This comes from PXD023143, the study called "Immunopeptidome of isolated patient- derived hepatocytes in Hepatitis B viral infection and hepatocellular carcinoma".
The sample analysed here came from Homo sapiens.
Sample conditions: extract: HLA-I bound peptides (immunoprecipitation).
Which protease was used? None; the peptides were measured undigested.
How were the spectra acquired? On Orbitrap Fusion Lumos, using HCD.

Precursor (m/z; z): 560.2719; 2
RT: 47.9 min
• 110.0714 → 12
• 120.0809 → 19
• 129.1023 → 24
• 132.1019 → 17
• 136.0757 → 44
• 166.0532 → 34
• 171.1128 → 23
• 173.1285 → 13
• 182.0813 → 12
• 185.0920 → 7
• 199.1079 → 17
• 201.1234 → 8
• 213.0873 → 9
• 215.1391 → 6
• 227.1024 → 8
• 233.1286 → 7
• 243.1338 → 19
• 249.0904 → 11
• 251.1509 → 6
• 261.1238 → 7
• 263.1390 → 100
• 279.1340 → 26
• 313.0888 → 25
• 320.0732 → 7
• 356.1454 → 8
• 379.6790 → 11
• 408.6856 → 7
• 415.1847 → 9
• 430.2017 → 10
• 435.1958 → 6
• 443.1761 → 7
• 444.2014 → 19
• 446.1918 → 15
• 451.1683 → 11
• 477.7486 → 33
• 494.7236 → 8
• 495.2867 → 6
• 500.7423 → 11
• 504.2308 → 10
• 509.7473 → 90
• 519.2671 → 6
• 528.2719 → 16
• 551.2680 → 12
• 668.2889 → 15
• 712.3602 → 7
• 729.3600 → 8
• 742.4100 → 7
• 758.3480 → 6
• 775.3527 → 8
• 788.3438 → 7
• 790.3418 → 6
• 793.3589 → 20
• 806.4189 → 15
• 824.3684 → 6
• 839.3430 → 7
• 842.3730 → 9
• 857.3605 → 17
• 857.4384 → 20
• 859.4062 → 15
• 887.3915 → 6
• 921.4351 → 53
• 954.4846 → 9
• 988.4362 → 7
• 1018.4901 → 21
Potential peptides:
1) TPDERIM(+15.99)EL (prob. 99%)
Molecular formula: C46H78N12O18S; Theoretical neutral mass: 1118.5278 Da; Bond coverage: 7 of 8; Precursor neutral mass: 1118.529 Da; Stretches of unproven order: R5-I6
Fragment matches: y1 = 132.1019, y6 = 806.4189, y7 = 921.4351, y8 = 1018.4901, y8^2 = 509.7473, b2 = 199.1079, b4 = 443.1761, b6 = 712.3602, b7 = 859.4062, b7^2 = 430.2017, b8 = 988.4362, b8^2 = 494.7236, y2-H2O = 243.1338, y6-CH4SO = 742.4100, y7-CH4SO = 857.4384, y8-CH4SO = 954.4846, y8-CH4SO^2 = 477.7486, y8-H2O^2 = 500.7423, b7-NH3 = 842.3730, a2 = 171.1128, a4 = 415.1847, prec-CH4SO^2 = 528.2719, prec-H2O^2 = 551.2680, internal PDERIM(+15.99) = 758.3480